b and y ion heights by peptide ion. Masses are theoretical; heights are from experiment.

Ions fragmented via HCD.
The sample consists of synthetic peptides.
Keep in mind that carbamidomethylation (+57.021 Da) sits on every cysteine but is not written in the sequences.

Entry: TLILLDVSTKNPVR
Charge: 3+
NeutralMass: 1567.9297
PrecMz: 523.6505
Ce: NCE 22
Product m/z Height      Ion
175.119     7           y1
215.139     264         b2
328.223     63          b3
357.716     2           y6++
371.240     6           y3
401.233     5           y7++
441.307     17          b4
450.767     27          y8++
485.283     12          y4
508.280     42          y9++
554.391     3           b5
564.822     162         y10++
613.378     5           y5
621.364     375         y11++
677.906     1000        y12++
714.426     2           y6
734.448     24          y13++
801.458     7           y7
900.526     3           y8
1015.553    3           y9

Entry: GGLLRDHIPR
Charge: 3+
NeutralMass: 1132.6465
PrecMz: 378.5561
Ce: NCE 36
Product m/z Height      Ion
115.050     63          b2
175.119     627         y1
193.132     6           y3++
228.134     28          b3
261.661     45          y4++
272.172     1000        y2
319.174     25          y5++
375.206     10          b7++
385.256     176         y3
397.225     85          y6++
453.767     374         y7++
497.319     27          b5
510.309     89          y8++
522.315     267         y4
538.820     31          y9++
612.346     148         b6
637.342     97          y5
749.405     120         b7

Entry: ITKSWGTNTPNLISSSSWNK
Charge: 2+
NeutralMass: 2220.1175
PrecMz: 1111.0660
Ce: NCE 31
Product m/z Height      Ion
147.113     58          y1
215.139     51          b2
261.156     220         y2
343.234     92          b3
430.266     308         b4
447.235     168         y3
534.267     179         y4
616.345     101         b5
621.299     171         y5
708.331     236         y6
774.414     62          b7
795.363     901         y7
888.457     115         b8
908.447     262         y8
989.505     163         b9
1004.000    317         y18++
1021.531    162         y9
1054.524    191         y19++
1200.601    80          b11
1232.627    1000        y11
1313.685    94          b12
1333.675    239         y12
1426.769    178         b13
1447.718    167         y13
1548.765    107         y14
1605.787    391         y15
1791.866    161         y16
1878.898    157         y17

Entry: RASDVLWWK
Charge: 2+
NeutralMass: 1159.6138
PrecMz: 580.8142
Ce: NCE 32
Product m/z Height      Ion
147.113     353         y1
315.178     53          b3
321.682     9           b6++
333.192     549         y2
414.722     37          b7++
430.204     257         b4
519.271     137         y3
529.273     191         b5
632.355     23          y4
642.357     754         b6
731.424     54          y5
828.436     1000        b7
846.451     13          y6
933.483     5           y7
1004.520    15          y8
1014.516    233         b8

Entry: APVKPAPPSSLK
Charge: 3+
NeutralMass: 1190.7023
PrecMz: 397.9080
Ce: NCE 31
Product m/z Height      Ion
147.113     277         y1
169.097     218         b2
247.160     160         b5++
266.160     89          y5++
268.166     71          b3
314.687     329         y6++
331.205     92          b7++
396.261     75          b4
398.732     224         y8++
434.261     113         y4
462.779     94          y9++
493.313     203         b5
531.314     1000        y5
564.350     173         b6
628.366     486         y6
699.404     65          y7
796.456     306         y8

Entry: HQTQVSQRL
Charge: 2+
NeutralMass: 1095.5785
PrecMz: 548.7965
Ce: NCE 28
Product m/z Height      Ion
248.119     44          b4++
266.125     478         b2
288.203     28          y2
367.172     53          b3
416.262     31          y3
480.267     38          y8++
483.249     96          b8++
495.231     33          b4
503.294     155         y4
594.299     59          b5
602.362     96          y5
730.421     150         y6
831.468     1000        y7
959.527     536         y8

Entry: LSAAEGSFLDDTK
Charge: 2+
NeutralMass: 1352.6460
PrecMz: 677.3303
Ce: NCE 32
Product m/z Height      Ion
147.113     97          y1
201.123     424         b2
248.160     358         y2
272.160     268         b3
343.198     128         b4
363.187     236         y3
369.687     10          y6++
413.203     10          y7++
472.240     53          b5
478.214     364         y4
541.754     30          y10++
591.298     297         y5
738.367     230         y6
763.362     11          b8
825.399     223         y7
882.420     1000        y8
1011.463    515         y9
1082.500    439         y10
1153.537    319         y11
1240.569    212         y12